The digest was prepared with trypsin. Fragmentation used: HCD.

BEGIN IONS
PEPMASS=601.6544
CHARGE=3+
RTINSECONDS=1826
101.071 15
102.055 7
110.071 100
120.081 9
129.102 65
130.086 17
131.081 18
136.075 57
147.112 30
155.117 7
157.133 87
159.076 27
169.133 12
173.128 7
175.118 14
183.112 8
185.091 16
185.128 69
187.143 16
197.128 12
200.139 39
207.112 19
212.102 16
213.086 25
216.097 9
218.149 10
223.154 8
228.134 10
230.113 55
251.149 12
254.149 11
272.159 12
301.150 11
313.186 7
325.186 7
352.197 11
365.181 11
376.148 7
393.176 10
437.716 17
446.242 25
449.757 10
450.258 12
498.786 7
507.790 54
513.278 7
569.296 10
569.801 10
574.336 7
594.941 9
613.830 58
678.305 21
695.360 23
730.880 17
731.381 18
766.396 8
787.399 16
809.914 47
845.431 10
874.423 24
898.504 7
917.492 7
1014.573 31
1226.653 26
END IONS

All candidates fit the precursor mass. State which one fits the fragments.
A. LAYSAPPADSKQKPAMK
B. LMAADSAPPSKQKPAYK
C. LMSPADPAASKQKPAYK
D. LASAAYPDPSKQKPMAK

It's D: LASAAYPDPSKQKPMAK. Matched b and y ions per candidate: 6 for A, 2 for B, 2 for C and 15 for D.

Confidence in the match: almost certain, 99%
Labelled peaks: 101.071 (imm(Q)); 129.102 (y1-H2O+); 130.086 (y1-NH3+); 131.081 (int. AS-CO); 136.075 (imm(Y)); 147.112 (y1+); 157.133 (a2+); 159.076 (int. AS); 185.091 (int. PS); 185.128 (b2+); 200.139 (y2-H2O+); 212.102 (int. ASA-H2O); 213.086 (int. PD); 218.149 (y2+); 230.113 (int. ASA); 254.149 (b3-H2O+); 272.159 (b3+); 301.150 (int. ASAA); 313.186 (int. PSK); 325.186 (b4-H2O+); 376.148 (int. YPD); 393.176 (int. SAAY); 446.242 (y4+); 450.258 (y8-H2O++); 498.786 (y9-H2O++); 507.790 (y9++); 574.336 (y5+); 613.830 (y11++); 695.360 (y12++); 730.880 (y13++); 731.381 (y13++ isotope); 766.396 (y14++); 809.914 (y15++); 845.431 (y16++); 1014.573 (y9+); 1226.653 (y11+)